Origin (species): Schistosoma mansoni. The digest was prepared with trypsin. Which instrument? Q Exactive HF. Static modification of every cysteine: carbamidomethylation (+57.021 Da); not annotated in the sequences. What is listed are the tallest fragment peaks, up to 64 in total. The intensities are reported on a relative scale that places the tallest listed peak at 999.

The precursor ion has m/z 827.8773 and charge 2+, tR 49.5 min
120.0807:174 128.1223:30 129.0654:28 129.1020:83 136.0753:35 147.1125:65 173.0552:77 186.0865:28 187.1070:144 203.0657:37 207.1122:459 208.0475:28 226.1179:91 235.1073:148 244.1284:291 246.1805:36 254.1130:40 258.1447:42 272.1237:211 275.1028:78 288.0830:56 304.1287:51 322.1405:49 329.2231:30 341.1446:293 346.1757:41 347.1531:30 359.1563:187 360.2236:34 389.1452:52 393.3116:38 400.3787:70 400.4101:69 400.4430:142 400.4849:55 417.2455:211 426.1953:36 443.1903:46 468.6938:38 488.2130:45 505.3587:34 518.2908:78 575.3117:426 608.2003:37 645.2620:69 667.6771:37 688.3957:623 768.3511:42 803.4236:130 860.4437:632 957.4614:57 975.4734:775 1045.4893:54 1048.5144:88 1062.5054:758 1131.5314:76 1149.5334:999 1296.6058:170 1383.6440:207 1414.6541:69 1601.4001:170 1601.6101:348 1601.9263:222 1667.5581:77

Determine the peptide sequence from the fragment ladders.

The neutral mass is 1653.740 Da for the 2+ precursor at m/z 827.8773.

With water plus a proton (19.018) as the starting point, the y ladder from the C-terminus reads:
y1 147.1125: +128.0947 = K
y2 246.1805: +99.0680 = V
y3 360.2236: +114.0431 = N
y4 417.2455: +57.0219 = G
y5 518.2908: +101.0453 = T
y6 575.3117: +57.0209 = G
y7 688.3957: +113.0840 = L/I
y8 803.4236: +115.0279 = D
y9 860.4437: +57.0201 = G
y10 975.4734: +115.0297 = a mass that would fit D
y11 1062.5054: +87.0320 = S
y12 1149.5334: +87.0280 = S
y13 1296.6058: +147.0724 = F
y14 1383.6440: +87.0382 = S
Beyond the last y ion, up to the whole peptide (MH+): 271.10 = an unresolved gap

b ions: N-terminus first, starting mass one proton (1.007):
b2 173.0552: +172.0479 = a gap (could be D + G, in either order)
b3 272.1237: +99.0685 = V
b4 359.1563: +87.0326 = S

Combined: <gap 172.0479>VSFSS<gap 115.0297>GDLGTGNVK. These steps give only the mass of each gap. L stands for leucine or isoleucine, which have the same mass.

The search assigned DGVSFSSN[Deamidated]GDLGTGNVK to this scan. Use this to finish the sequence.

172.0479 = DG (calculated 172.048)
115.0297 = N[Deamidated] (calculated 115.027)
Calculated mass 1653.748 Da; observed 1653.740 Da.

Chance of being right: 99%
Peak annotations: Imm-F = 120.0807; y1-18 = 129.1020; y1 = 147.1125; b2 = 173.0552; int VS = 187.1070; int SN[Deamidated] = 203.0657; int SF-28 = 207.1122; int SF = 235.1073; a3 = 244.1284; y2 = 246.1805; b3-18 = 254.1130; b3 = 272.1237; int N[Deamidated]GD = 288.0830; int SFS-18 = 304.1287; int SFS = 322.1405; b4-18 = 341.1446; b4 = 359.1563; y3 = 360.2236; y4 = 417.2455; b5-18 = 488.2130; y5 = 518.2908; y6 = 575.3117; y7 = 688.3957; y8 = 803.4236; y9 = 860.4437; y10-18 = 957.4614; y10 = 975.4734; y11 = 1062.5054; y12-18 = 1131.5314; y12 = 1149.5334; y13 = 1296.6058; y14 = 1383.6440